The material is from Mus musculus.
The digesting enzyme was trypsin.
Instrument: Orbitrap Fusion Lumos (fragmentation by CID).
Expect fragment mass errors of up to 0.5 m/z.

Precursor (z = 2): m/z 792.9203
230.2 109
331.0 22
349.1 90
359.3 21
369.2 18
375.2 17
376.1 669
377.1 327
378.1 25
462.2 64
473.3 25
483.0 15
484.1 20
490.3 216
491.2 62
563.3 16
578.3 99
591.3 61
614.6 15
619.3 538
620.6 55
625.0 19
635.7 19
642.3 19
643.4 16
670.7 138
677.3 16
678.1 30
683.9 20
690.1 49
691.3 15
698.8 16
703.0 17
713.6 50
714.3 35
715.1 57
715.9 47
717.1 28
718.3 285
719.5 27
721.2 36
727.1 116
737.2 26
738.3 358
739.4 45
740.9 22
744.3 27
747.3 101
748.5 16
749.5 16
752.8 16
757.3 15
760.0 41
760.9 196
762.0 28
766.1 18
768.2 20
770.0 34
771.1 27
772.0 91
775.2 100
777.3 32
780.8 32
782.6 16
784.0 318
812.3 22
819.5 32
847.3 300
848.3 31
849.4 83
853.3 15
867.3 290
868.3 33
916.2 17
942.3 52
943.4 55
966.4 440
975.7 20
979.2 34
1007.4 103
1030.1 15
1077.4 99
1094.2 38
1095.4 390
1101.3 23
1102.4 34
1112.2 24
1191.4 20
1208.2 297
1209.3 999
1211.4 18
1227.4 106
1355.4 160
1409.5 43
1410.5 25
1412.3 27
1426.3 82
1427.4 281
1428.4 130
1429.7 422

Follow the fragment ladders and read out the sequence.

The precursor m/z of 792.9203 at charge 2+ translates to a neutral mass of 1583.826 Da.

y ladder as read from the C-terminus, with water plus a proton (19.018) as the base:
y1 376.1: +357.1 = K(+229.16)
y2 491.2: +115.1 = D
y3 578.3: +87.1 = S
y4 738.3: +160.0 = C(+57.02)
y5 867.3: +129.0 = E
y6 966.4: +99.1 = V
y7 1095.4: +129.0 = E
Final y -> MH+: 489.4 = a gap that could be E + M, or F + L/I, or L/I + M(+15.99), or P + Y, after taking off the terminal +229.16

From a start of one proton (1.007), the b ions read from the N-terminal end:
b2 490.3: +489.3 = a gap that could be E + M, or F + L/I, or L/I + M(+15.99), or P + Y, after taking off the terminal +229.16
b3 619.3: +129.0 = E
b4 718.3: +99.0 = V
b5 847.3: +129.0 = E
b6 1007.4: +160.1 = C(+57.02)
b8 1209.3: +201.9 = a gap that could be A + M, or D + S, or T + T
The whole peptide (MH+ - H2O) lies 357.5 above the last b ion, matching K(+229.16)

Reading, N- to C-terminus: (489.3 Da)EVEC[Carbamidomethyl]SDK[TMT6plex] (unresolved stretches are given as masses).

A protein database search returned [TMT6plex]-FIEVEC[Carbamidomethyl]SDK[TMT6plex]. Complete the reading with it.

Gap 489.3 -> [TMT6plex]-FI (489.315)
Its calculated mass is 1583.827 Da, and the precursor gives 1583.826.

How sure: very high
Fragment assignments:
mz,ion
376.1,y1
491.2,y2
578.3,y3
738.3,y4
867.3,y5
966.4,y6
1095.4,y7
490.3,b2
619.3,b3
718.3,b4
847.3,b5
1007.4,b6
1209.3,b8
721.2,y4-17
1077.4,y7-18
349.1,a1
462.2,a2
591.3,a3
784.0,precursor-18^2
719.5,b4 M+1
739.4,y4 M+1
848.3,b5 M+1
868.3,y5 M+1